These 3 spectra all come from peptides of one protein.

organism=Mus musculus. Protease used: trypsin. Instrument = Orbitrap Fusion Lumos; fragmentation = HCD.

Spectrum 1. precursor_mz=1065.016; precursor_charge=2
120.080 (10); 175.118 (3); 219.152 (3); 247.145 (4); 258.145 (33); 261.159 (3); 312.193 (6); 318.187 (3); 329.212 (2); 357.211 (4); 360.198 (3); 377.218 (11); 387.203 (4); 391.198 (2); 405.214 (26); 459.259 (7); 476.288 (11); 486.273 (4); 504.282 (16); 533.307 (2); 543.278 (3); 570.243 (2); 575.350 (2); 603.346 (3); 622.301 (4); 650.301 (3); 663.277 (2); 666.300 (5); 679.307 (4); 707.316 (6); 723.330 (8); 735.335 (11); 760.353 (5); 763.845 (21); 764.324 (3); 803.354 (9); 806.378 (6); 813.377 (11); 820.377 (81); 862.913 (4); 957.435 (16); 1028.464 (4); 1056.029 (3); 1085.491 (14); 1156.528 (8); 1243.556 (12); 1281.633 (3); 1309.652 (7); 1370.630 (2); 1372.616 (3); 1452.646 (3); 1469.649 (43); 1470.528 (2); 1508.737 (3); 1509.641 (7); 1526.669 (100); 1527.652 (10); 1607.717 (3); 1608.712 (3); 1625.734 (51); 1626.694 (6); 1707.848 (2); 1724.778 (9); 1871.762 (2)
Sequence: SGLFVVGPESAGAHPGPAC(cam)YR, probability 99%
Ion assignments:
* 120.080 = immonium F
* 175.118 = y1
* 247.145 = internal-FV
* 258.145 = b3
* 261.159 = internal-LF
* 377.218 = a4
* 387.203 = b4-18
* 405.214 = b4
* 476.288 = a5
* 486.273 = b5-18
* 504.282 = b5
* 603.346 = b6
* 666.300 = y5
* 723.330 = y6
* 735.335 = y14^2
* 763.845 = y15^2
* 803.354 = y7-17
* 813.377 = y16^2
* 820.377 = y7
* 862.913 = y17^2
* 957.435 = y8
* 1028.464 = y9
* 1085.491 = y10
* 1156.528 = y11
* 1243.556 = y12
* 1309.652 = b14
* 1372.616 = y13
* 1452.646 = y14-17
* 1469.649 = y14
* 1509.641 = y15-17
* 1526.669 = y15
* 1607.717 = y16-18
* 1608.712 = y16-17
* 1625.734 = y16

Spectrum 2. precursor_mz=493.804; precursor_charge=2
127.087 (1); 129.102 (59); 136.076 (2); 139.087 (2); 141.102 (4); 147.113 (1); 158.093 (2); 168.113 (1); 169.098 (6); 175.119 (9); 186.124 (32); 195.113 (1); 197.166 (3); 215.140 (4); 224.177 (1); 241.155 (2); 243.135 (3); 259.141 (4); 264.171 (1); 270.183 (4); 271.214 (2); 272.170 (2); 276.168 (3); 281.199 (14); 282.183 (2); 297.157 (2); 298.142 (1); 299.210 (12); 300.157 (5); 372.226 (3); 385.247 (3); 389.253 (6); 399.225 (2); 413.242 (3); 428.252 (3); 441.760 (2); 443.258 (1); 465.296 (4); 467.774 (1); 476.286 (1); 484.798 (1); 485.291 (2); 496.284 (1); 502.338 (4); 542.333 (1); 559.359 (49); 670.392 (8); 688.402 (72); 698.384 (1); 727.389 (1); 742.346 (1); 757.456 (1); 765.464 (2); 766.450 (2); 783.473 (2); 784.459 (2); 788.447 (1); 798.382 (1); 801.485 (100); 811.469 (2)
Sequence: GKLEGLLTR, probability 99%
Ion assignments:
* 158.093 = y1-17
* 168.113 = b2-18
* 169.098 = b2-17
* 175.119 = y1
* 186.124 = b2
* 215.140 = internal-LT
* 243.135 = internal-LE
* 259.141 = y2-17
* 271.214 = a3
* 276.168 = y2
* 281.199 = b3-18
* 282.183 = b3-17
* 299.210 = b3
* 300.157 = internal-LEG
* 372.226 = y3-17
* 385.247 = internal-GLLT
* 389.253 = y3
* 413.242 = internal-LEGL
* 428.252 = b4
* 465.296 = y8^2
* 484.798 = prec-18^2
* 485.291 = prec-17^2
* 502.338 = y4
* 542.333 = y5-17
* 559.359 = y5
* 670.392 = y6-18
* 688.402 = y6
* 783.473 = y7-18
* 784.459 = y7-17
* 801.485 = y7

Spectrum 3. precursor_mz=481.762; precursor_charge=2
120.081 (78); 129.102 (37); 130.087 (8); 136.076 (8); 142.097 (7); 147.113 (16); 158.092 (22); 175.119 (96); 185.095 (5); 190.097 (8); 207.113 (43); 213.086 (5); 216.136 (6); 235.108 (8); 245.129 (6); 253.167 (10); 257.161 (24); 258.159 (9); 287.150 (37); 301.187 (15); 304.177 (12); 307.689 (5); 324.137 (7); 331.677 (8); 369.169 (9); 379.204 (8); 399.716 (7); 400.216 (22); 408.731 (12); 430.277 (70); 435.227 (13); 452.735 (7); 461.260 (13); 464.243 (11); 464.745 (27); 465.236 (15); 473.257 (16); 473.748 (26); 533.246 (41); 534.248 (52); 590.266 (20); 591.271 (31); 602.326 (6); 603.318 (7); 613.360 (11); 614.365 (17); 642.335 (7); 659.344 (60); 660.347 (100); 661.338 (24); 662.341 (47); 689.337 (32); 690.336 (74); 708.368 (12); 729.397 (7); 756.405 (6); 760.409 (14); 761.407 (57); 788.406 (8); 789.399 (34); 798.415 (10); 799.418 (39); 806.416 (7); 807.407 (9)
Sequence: FRGGDGVVR, probability 99%
Ion assignments:
* 120.081 = immonium F
* 158.092 = y1-17
* 175.119 = y1
* 257.161 = y2-17
* 287.150 = b2-17
* 304.177 = b2
* 399.716 = y8-17^2
* 430.277 = y4
* 533.246 = b5
* 590.266 = b6
* 602.326 = y6
* 659.344 = y7
* 661.338 = a7
* 689.337 = b7
* 760.409 = a8
* 788.406 = b8
* 798.415 = y8-17

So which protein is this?
5-oxoprolinase (Oplah, Q8K010).

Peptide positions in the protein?
GKLEGLLTR (174-182), SGLFVVGPESAGAHPGPACYR (364-384), FRGGDGVVR (1174-1182).

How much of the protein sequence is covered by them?
In residues: 39 of 1288, or 3%.